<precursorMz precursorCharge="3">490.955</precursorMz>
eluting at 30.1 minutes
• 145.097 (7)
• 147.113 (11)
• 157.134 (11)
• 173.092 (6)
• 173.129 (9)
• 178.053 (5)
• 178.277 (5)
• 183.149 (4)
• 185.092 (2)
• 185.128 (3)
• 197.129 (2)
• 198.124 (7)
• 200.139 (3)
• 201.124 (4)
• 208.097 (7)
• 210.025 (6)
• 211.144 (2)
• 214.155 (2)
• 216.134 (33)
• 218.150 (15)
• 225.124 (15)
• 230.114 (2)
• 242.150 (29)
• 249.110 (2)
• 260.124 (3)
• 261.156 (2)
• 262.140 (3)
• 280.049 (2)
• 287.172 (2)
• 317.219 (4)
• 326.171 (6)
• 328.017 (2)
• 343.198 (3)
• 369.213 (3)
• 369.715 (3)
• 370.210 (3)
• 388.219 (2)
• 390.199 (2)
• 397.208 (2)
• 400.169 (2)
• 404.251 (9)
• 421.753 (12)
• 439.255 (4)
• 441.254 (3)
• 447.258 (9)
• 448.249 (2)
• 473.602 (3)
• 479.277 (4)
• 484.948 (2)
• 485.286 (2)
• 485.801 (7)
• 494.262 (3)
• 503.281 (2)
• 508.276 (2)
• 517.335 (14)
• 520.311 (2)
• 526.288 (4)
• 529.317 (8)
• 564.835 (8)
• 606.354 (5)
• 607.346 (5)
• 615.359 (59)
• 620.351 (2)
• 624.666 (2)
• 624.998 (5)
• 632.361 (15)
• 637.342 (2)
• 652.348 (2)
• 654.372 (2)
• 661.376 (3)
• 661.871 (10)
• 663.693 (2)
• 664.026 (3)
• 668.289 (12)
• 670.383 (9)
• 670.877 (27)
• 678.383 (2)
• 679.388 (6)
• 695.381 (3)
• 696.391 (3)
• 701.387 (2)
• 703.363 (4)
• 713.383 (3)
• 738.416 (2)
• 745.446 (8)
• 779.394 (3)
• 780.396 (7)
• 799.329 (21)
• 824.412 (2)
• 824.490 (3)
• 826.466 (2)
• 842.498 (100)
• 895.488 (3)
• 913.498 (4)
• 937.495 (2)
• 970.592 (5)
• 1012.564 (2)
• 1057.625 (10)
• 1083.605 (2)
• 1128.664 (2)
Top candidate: LQTASKPIDLSVAK
Match confidence: 0.99
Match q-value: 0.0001
Protein: Probable ubiquitin carboxyl-terminal hydrolase MINDY-4 (MINDY4, Q4G0A6)
Protein positions: 400-413
Precursor neutral mass: 1469.843 Da
Order not fixed by the main ion series: none
Fragment ions: 145.097 [internal TA-CO] | 147.113 [y1] | 173.092 [internal TA] | 183.149 [internal PI-CO] | 198.124 [internal SK-H2O] | 200.139 [y2-H2O] | 201.124 [y2-NH3] | 211.144 [internal PI] | 214.155 [a2] | 216.134 [internal SK] | 218.150 [y2] | 225.124 [b2-NH3] | 230.114 [internal QT] | 242.150 [b2] | 260.124 [internal TAS] | 287.172 [internal ASK] | 317.219 [y3] | 326.171 [b3-NH3] | 343.198 [b3] | 388.219 [internal TASK] | 397.208 [b4-NH3] | 404.251 [y4] | 421.753 [y8++] | 439.255 [internal PIDL] | 484.948 [prec-H2O+++] | 485.286 [prec-NH3+++] | 485.801 [y9++] | 517.335 [y5] | 520.311 [y10-H2O++] | 526.288 [internal PIDLS] | 529.317 [y10++] | 564.835 [y11++] | 606.354 [y12-H2O++] | 615.359 [y12++] | 632.361 [y6] | 670.383 [y13-H2O++] | 670.877 [y13-NH3++] | 679.388 [y13++] | 745.446 [y7] | 824.490 [y8-H2O] | 842.498 [y8] | 937.495 [b9-NH3] | 970.592 [y9] | 1057.625 [y10] | 1128.664 [y11]

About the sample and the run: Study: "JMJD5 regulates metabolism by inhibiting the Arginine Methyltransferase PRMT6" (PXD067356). Species in the dataset: Homo sapiens and Mus musculus. Experimental condition: genotype: JMJD5 wild type. Digestion of the proteins employed trypsin. Which instrument and fragmentation? Orbitrap Fusion Lumos and HCD.